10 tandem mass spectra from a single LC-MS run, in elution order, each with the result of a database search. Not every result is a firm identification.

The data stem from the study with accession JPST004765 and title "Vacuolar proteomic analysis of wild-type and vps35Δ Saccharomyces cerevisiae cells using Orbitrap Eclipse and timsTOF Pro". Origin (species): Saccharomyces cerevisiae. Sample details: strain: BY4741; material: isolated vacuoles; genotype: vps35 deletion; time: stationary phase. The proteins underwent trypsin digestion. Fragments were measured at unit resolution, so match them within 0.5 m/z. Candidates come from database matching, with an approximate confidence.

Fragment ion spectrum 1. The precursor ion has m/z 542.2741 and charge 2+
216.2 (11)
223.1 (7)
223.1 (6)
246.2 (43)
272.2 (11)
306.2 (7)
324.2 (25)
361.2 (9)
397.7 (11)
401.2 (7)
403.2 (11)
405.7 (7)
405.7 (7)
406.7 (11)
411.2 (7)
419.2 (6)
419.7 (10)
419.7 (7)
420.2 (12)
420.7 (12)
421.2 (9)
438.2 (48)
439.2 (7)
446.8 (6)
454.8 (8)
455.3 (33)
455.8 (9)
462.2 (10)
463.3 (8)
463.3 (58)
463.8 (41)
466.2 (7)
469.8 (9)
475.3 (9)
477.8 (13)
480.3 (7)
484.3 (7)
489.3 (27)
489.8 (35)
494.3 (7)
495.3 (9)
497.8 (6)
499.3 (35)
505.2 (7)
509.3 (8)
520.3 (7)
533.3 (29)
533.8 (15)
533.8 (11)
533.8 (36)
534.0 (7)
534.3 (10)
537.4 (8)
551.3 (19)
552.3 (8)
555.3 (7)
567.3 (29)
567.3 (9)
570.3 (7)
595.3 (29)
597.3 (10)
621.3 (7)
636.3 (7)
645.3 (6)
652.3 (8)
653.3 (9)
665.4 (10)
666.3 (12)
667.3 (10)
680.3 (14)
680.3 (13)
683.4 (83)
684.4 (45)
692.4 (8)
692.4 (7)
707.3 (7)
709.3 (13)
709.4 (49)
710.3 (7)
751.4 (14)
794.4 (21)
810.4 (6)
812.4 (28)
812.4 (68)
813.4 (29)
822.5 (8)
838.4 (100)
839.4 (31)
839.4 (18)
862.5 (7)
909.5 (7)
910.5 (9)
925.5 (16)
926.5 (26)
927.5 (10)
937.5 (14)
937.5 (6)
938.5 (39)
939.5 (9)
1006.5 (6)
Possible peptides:
#1 SALEH[Carbamidomethyl]NEVK	75%
#2 something unlisted	25%
Explained peaks:
m/z 246.2: y2
m/z 272.2: b3
m/z 401.2: b4
m/z 406.7: y6^2
m/z 463.3: y7^2
m/z 489.3: y4
m/z 533.3: precursor-18^2
m/z 567.3: a5
m/z 595.3: b5
m/z 665.4: y5-18
m/z 666.3: y5-17
m/z 683.4: y5
m/z 684.4: y5 M+1
m/z 692.4: b6-17
m/z 709.4: b6
m/z 710.3: b6 M+1
m/z 794.4: y6-18
m/z 810.4: a7
m/z 812.4: y6
m/z 813.4: y6 M+1
m/z 838.4: b7
m/z 839.4: b7 M+1
m/z 909.5: a8
m/z 925.5: y7
m/z 937.5: b8

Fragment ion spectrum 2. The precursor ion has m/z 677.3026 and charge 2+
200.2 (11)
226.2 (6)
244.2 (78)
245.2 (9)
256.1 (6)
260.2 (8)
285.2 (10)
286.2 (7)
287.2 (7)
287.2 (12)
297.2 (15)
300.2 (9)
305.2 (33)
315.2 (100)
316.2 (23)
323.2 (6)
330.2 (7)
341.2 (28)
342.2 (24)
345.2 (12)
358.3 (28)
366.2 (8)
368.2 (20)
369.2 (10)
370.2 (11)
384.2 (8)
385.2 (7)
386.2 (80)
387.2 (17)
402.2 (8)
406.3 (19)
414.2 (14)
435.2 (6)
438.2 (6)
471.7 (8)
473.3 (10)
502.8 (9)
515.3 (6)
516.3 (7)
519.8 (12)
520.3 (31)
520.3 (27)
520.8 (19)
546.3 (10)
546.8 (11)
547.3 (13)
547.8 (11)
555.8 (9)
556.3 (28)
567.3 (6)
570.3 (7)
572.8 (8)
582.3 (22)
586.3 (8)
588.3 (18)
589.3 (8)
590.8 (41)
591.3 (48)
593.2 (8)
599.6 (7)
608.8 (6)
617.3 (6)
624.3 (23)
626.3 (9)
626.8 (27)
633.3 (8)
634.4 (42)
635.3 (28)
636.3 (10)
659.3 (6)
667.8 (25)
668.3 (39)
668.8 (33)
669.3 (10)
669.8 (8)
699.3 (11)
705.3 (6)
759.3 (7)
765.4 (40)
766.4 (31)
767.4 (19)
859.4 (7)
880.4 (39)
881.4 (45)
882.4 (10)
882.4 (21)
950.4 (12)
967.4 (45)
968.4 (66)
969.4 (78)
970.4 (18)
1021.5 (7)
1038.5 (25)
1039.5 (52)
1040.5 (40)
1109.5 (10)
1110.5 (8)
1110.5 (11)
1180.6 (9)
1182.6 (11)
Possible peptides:
#1 TAAAASDMN[Deamidated]NTSAK	50%
#2 TAAAASDMNN[Deamidated]TSAK	35%
#3 TAAAASDMNNTSAK via the M+1 peak	5%
From protein: Nucleus-vacuole junction protein 2 (NVJ2, Q06833)
Explained peaks (best match):
m/z 200.2: y2-18
m/z 226.2: b3-18
m/z 244.2: b3
m/z 287.2: a4 or y3-18
m/z 297.2: b4-18
m/z 305.2: y3
m/z 315.2: b4
m/z 358.3: a5
m/z 368.2: b5-18
m/z 386.2: b5
m/z 387.2: b5 M+1
m/z 406.3: y4
m/z 473.3: b6
m/z 520.3: y5
m/z 555.8: y11^2
m/z 570.3: b7-18
m/z 588.3: b7
m/z 589.3: b7 M+1
m/z 591.3: y12^2
m/z 617.3: y6-18
m/z 626.8: y13^2
m/z 635.3: y6
m/z 636.3: y6 M+1
m/z 668.3: precursor-18^2
m/z 766.4: y7
m/z 767.4: y7 M+1
m/z 881.4: y8
m/z 882.4: y8 M+1
m/z 950.4: y9-18
m/z 968.4: y9
m/z 1039.5: y10
m/z 1040.5: y10 M+1
m/z 1110.5: y11

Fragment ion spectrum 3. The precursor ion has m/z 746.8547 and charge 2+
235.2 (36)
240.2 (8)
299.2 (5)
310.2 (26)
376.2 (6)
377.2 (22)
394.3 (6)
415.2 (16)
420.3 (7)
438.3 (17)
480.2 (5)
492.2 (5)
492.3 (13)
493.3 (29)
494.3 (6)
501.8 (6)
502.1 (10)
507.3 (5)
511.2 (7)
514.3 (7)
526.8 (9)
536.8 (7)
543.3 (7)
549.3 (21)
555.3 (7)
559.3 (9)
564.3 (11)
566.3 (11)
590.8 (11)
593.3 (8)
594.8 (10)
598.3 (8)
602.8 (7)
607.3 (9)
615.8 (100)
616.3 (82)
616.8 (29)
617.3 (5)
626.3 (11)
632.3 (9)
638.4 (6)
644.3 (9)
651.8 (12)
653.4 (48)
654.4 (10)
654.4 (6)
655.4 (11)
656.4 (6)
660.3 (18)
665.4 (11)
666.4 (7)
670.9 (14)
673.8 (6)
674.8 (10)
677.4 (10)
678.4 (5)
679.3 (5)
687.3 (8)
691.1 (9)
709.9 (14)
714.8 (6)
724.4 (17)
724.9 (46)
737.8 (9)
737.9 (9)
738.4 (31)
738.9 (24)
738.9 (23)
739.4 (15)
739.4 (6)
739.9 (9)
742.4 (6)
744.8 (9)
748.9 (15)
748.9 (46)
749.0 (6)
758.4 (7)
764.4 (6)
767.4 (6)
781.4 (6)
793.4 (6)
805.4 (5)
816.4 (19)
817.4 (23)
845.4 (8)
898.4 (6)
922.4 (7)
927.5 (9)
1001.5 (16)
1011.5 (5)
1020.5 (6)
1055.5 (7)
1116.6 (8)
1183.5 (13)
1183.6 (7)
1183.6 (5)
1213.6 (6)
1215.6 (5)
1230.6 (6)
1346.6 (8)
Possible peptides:
#1 YVNDK[Carbamidomethyl]YSQQYK	75%
#2 something unlisted	25%
Explained peaks:
m/z 235.2: a2
m/z 310.2: y2
m/z 377.2: b3
m/z 420.3: y3-18
m/z 438.3: y3
m/z 492.3: b4
m/z 549.3: y4-17
m/z 566.3: y4
m/z 615.8: y9^2
m/z 653.4: y5
m/z 654.4: y5 M+1
m/z 660.3: b5-17
m/z 677.4: b5
m/z 678.4: b5 M+1
m/z 737.9: precursor-18^2
m/z 816.4: y6
m/z 927.5: b7
m/z 1001.5: y7
m/z 1055.5: b8
m/z 1116.6: y8
m/z 1183.5: b9
m/z 1213.6: y9-17
m/z 1230.6: y9
m/z 1346.6: b10

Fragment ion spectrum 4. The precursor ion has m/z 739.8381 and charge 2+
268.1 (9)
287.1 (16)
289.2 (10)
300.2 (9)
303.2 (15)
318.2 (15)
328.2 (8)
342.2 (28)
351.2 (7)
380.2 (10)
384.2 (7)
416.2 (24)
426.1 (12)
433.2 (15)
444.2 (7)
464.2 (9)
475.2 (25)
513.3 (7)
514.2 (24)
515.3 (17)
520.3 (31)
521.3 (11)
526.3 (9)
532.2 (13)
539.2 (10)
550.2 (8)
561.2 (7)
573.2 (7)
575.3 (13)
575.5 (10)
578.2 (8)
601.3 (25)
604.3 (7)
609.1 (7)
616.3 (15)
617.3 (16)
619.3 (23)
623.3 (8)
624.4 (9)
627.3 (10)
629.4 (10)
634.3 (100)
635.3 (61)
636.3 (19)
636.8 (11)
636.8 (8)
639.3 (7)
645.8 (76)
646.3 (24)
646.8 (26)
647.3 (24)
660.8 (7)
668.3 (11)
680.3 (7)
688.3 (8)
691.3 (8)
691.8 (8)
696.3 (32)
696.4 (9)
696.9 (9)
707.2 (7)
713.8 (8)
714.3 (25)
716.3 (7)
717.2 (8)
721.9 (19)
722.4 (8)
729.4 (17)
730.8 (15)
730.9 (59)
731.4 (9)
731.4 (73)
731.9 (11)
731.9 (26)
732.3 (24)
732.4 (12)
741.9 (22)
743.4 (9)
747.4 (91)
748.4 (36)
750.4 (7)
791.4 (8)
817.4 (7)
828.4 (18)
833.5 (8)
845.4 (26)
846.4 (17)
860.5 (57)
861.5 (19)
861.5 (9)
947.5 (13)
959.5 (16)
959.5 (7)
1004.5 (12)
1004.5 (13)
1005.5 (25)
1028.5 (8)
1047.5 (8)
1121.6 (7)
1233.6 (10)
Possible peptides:
#1 STGGGDGSIINSN[Deamidated]GNK	90%
#2 STGGGDGSIINSNGN[Deamidated]K	10%
The site of the modification is ambiguous.
Elemental formula: C57H95N19O27 | From protein: Inositolphosphotransferase 1 (IPT1, P38954)
Explained peaks (best match):
m/z 300.2: y3-18
m/z 303.2: b4
m/z 318.2: y3
m/z 342.2: b5-18
m/z 416.2: y4-17
m/z 433.2: y4
m/z 475.2: b6
m/z 514.2: b7-18
m/z 520.3: y5
m/z 521.3: y5 M+1
m/z 532.2: b7
m/z 601.3: b8-18
m/z 616.3: y6-18
m/z 617.3: y6-17 or y13^2
m/z 619.3: b8
m/z 634.3: y6
m/z 636.8: y14-18^2
m/z 645.8: y14^2
m/z 696.3: y15^2
m/z 714.3: b9-18
m/z 729.4: y7-18
m/z 730.9: precursor-18^2
m/z 747.4: y7
m/z 748.4: y7 M+1
m/z 817.4: a10
m/z 845.4: b10
m/z 846.4: b10 M+1
m/z 860.5: y8
m/z 861.5: y8 M+1
m/z 947.5: y9
m/z 959.5: b11
m/z 1004.5: y10
m/z 1028.5: b12-18
m/z 1233.6: y13

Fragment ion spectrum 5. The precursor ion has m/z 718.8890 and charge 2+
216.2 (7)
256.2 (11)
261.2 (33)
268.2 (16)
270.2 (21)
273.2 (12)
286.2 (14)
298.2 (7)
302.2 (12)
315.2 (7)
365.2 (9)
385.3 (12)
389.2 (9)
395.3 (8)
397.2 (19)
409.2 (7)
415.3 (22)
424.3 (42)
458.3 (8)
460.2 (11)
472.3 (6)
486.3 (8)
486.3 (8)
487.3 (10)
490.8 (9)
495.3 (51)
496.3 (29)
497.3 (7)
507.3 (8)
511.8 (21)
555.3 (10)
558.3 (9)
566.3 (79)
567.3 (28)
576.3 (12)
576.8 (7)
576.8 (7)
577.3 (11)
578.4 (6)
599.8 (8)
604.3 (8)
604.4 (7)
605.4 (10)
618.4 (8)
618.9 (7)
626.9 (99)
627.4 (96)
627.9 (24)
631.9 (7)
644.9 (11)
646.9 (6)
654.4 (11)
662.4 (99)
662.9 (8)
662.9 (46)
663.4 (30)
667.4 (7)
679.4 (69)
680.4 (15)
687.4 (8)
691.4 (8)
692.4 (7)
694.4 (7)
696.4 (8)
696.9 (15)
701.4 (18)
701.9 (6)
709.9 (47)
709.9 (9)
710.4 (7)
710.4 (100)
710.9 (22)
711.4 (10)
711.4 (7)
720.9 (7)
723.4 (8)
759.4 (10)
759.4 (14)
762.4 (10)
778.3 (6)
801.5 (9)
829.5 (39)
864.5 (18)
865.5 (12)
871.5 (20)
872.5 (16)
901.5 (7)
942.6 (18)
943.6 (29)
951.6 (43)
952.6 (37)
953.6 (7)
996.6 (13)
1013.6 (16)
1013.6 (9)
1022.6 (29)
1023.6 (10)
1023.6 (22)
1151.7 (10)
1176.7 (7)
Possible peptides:
#1 IATEASK[Carbamidomethyl]LAAYNK	75%
#2 something unlisted	25%
Explained peaks:
m/z 261.2: y2
m/z 268.2: b3-18
m/z 286.2: b3
m/z 397.2: b4-18
m/z 415.3: b4
m/z 424.3: y3
m/z 458.3: a5
m/z 486.3: b5
m/z 495.3: y4
m/z 511.8: y9^2
m/z 555.3: b6-18
m/z 566.3: y5
m/z 567.3: y5 M+1
m/z 576.3: y10^2
m/z 626.9: y11^2
m/z 662.4: y12^2
m/z 679.4: y6
m/z 680.4: y6 M+1
m/z 709.9: precursor-18^2
m/z 864.5: y7
m/z 865.5: y7 M+1
m/z 871.5: b8
m/z 942.6: b9
m/z 951.6: y8
m/z 996.6: b10-17
m/z 1013.6: b10
m/z 1022.6: y9
m/z 1023.6: y9 M+1
m/z 1151.7: y10
m/z 1176.7: b11

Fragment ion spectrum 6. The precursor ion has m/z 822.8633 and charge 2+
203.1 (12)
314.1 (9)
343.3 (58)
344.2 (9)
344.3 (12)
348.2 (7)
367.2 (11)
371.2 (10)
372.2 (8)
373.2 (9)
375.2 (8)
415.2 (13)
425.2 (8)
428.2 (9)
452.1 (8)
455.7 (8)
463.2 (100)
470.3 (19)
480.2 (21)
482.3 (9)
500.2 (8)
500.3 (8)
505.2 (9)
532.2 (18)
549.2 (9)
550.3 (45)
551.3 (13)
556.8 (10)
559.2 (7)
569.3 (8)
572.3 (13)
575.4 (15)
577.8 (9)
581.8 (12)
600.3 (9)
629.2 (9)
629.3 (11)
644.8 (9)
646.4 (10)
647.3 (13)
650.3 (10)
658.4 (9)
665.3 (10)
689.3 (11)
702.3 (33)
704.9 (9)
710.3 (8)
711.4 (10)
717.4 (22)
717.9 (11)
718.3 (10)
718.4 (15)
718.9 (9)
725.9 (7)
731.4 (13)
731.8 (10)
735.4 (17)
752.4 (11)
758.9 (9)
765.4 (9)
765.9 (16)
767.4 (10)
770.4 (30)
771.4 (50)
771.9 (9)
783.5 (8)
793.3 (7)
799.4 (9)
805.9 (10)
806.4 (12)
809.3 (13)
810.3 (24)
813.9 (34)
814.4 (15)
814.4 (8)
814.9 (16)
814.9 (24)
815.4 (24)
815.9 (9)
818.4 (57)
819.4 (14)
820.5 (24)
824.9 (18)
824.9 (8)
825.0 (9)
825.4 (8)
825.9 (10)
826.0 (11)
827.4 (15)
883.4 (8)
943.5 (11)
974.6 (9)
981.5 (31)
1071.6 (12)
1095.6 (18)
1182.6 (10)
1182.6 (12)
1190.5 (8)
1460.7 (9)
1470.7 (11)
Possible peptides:
#1 PSYDSNYTMNEPVK	99%
Elemental formula: C71H105N17O26S | From protein: Serine/threonine protein kinase KIN1 (KIN1, P13185)
Explained peaks:
m/z 343.3: y3
m/z 348.2: b3
m/z 463.2: b4
m/z 532.2: b5-18
m/z 550.3: b5
m/z 551.3: b5 M+1
m/z 569.3: y5-17
m/z 647.3: b6-17
m/z 717.4: y6
m/z 799.4: a7
m/z 809.3: b7-18
m/z 810.3: b7-17
m/z 813.9: precursor-18^2
m/z 818.4: y7
m/z 819.4: y7 M+1
m/z 827.4: b7
m/z 981.5: y8
m/z 1095.6: y9
m/z 1182.6: y10
m/z 1460.7: y12
m/z 1470.7: a13

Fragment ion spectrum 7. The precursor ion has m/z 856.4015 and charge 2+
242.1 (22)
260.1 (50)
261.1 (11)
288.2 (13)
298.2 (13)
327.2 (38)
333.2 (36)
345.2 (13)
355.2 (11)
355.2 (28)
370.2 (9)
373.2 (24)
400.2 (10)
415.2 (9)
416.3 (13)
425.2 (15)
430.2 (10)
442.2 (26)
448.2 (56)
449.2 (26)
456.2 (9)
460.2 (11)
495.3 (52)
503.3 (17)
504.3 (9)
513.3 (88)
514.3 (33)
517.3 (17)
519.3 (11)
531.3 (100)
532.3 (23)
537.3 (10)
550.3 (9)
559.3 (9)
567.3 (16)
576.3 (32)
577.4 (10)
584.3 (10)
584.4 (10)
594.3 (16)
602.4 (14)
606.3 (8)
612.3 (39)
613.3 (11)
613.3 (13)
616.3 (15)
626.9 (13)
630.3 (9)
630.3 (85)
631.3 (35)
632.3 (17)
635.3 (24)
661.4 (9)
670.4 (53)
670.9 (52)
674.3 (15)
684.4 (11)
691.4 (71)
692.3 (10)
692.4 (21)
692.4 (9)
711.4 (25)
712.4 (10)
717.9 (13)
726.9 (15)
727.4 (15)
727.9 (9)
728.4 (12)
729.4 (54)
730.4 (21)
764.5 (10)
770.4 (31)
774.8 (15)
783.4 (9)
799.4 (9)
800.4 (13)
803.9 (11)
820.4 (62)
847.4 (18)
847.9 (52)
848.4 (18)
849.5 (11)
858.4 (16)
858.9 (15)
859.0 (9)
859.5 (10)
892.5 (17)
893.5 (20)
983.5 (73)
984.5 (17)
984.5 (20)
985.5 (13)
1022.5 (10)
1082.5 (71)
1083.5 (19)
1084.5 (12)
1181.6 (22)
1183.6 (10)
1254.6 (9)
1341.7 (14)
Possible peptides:
#1 DGSISAVVYEDKN[Deamidated]GEK	95%
Elemental formula: C72H114N18O30 | From protein: Fumarate reductase 1 (FRD1, P32614)
Explained peaks:
m/z 242.1: b3-18
m/z 260.1: b3
m/z 333.2: y3
m/z 345.2: a4
m/z 355.2: b4-18
m/z 373.2: b4
m/z 430.2: y4-18
m/z 442.2: b5-18
m/z 448.2: y4
m/z 460.2: b5
m/z 503.3: a6
m/z 513.3: b6-18
m/z 514.3: b6-18 M+1
m/z 531.3: b6
m/z 532.3: b6 M+1
m/z 559.3: y5-17
m/z 576.3: y5
m/z 577.4: y5 M+1
m/z 602.4: a7
m/z 612.3: b7-18
m/z 613.3: b7-18 M+1
m/z 626.9: y11^2
m/z 630.3: b7
m/z 631.3: b7 M+1
m/z 670.4: y12^2
m/z 674.3: y6-17
m/z 691.4: y6
m/z 692.3: y6 M+1
m/z 711.4: b8-18
m/z 712.4: b8-18 M+1
m/z 726.9: y13^2
m/z 729.4: b8
m/z 730.4: b8 M+1
m/z 770.4: y14^2
m/z 820.4: y7
m/z 847.4: precursor-18^2
m/z 892.5: b9
m/z 983.5: y8
m/z 984.5: y8 M+1
m/z 1082.5: y9
m/z 1083.5: y9 M+1
m/z 1181.6: y10

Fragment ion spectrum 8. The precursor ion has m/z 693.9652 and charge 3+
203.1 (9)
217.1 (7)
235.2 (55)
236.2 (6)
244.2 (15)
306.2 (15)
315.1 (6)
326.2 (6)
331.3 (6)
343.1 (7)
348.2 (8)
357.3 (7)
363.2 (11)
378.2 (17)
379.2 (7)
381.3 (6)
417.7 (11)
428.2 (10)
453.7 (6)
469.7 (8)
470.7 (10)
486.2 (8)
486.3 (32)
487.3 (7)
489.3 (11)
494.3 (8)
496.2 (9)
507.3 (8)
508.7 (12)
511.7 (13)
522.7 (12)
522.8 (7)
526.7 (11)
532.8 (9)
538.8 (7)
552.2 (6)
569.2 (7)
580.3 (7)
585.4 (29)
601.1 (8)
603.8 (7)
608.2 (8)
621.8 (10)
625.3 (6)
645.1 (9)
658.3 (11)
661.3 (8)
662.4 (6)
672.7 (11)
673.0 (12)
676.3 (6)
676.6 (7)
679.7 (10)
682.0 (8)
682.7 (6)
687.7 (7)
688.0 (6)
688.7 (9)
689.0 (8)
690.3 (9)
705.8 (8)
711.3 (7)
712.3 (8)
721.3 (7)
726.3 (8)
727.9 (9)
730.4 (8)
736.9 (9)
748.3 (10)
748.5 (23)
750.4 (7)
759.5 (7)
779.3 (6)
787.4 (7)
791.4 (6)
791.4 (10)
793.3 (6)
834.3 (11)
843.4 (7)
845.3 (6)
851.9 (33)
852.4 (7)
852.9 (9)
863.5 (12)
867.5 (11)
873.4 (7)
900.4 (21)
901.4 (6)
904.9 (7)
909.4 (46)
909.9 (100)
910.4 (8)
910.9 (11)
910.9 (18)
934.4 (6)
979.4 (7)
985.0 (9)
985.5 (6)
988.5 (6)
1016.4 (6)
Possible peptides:
#1 DFDENHEESNN[Deamidated]YVEIPK	75%
#2 DFDENHEESN[Deamidated]NYVEIPK	20%
The site of the modification is ambiguous.
From protein: Low-affinity glucose transporter HXT4 (HXT4, P32467)
Explained peaks (best match):
m/z 235.2: a2
m/z 244.2: y2
m/z 357.3: y3
m/z 378.2: b3
m/z 486.3: y4
m/z 487.3: y4 M+1
m/z 489.3: y8^2 or b4-18
m/z 507.3: b4
m/z 508.7: b8^2
m/z 532.8: y9^2
m/z 552.2: b9^2
m/z 585.4: y5
m/z 748.3: b12^2
m/z 748.5: y6
m/z 787.4: y13^2
m/z 851.9: y14^2
m/z 863.5: y7
m/z 909.4: y15^2
m/z 1016.4: b8

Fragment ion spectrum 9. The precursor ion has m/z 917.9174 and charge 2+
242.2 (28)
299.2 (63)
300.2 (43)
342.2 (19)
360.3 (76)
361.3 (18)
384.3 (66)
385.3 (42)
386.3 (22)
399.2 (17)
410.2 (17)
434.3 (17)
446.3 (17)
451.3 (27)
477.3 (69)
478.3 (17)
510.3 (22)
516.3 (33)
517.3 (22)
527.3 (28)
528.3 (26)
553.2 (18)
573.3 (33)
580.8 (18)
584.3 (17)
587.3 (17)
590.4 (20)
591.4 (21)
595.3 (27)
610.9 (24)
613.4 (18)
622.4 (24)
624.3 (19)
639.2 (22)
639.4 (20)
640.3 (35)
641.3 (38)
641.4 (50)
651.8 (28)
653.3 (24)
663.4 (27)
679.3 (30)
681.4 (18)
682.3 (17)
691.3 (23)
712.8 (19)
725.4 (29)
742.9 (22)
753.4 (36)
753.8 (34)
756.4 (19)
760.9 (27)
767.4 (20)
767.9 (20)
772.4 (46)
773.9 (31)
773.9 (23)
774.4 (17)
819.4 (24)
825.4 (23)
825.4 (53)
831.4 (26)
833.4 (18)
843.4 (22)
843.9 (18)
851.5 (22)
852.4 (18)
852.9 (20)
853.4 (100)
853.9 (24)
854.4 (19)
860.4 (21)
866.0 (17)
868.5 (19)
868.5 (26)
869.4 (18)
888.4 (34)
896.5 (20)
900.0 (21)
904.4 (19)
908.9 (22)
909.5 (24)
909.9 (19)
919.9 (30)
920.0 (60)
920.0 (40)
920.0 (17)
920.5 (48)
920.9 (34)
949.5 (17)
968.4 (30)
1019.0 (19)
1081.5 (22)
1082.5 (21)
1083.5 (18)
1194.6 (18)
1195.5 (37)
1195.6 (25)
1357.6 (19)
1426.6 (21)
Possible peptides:
#1 GQLLDNMDEGMDGVVNK	70%
#2 something unlisted	30%
Explained peaks:
m/z 299.2: b3
m/z 342.2: y3-18
m/z 360.3: y3
m/z 361.3: y3 M+1
m/z 384.3: a4
m/z 410.2: y8^2
m/z 510.3: b5-17
m/z 516.3: y5
m/z 527.3: b5
m/z 613.4: a6 or y6-18
m/z 624.3: b6-17
m/z 641.4: b6
m/z 772.4: b7
m/z 819.4: y8
m/z 825.4: y15^2
m/z 908.9: precursor-18^2
m/z 1194.6: y11

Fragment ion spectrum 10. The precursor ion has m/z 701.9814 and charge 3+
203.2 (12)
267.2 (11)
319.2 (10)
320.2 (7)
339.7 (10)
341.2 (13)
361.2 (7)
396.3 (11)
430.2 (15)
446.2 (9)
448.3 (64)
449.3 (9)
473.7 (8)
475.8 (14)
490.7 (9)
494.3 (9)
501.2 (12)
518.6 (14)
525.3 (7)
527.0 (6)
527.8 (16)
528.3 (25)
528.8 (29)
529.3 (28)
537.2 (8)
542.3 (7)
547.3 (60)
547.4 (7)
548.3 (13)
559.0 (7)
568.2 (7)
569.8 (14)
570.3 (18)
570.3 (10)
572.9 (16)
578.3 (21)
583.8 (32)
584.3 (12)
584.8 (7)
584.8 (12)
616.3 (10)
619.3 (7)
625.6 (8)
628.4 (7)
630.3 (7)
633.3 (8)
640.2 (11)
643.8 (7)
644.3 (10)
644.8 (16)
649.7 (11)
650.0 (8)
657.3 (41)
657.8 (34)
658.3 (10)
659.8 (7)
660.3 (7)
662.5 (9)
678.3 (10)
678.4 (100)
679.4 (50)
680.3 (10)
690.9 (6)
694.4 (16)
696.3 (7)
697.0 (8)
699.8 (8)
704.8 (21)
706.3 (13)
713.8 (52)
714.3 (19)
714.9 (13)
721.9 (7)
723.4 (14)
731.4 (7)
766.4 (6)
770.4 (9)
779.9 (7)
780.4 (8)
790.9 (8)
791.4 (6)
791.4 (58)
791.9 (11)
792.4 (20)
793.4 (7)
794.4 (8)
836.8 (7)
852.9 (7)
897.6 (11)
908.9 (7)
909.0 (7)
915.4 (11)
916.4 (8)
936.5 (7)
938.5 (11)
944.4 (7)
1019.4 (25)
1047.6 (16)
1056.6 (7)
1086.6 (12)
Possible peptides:
#1 ASNEDKDSN[Deamidated]GFFLMVEGSR	85%
#2 something unlisted	15%
Elemental formula: C88H134N24O34S | From protein: Repressible alkaline phosphatase (PHO8, P11491)
Explained peaks:
m/z 319.2: y3
m/z 339.7: y6^2
m/z 396.3: y7^2
m/z 430.2: y4-18
m/z 448.3: y4
m/z 449.3: y4 M+1
m/z 529.3: y5-18
m/z 547.3: y5
m/z 583.8: b11^2
m/z 628.4: b6-17
m/z 657.3: b12^2
m/z 660.3: y6-18
m/z 678.4: y6
m/z 679.4: y6 M+1
m/z 704.8: b13-18^2
m/z 713.8: b13^2
m/z 770.4: b14-18^2
m/z 791.4: y7
m/z 794.4: y14^2
m/z 938.5: y8
m/z 944.4: b9-18
m/z 1019.4: b10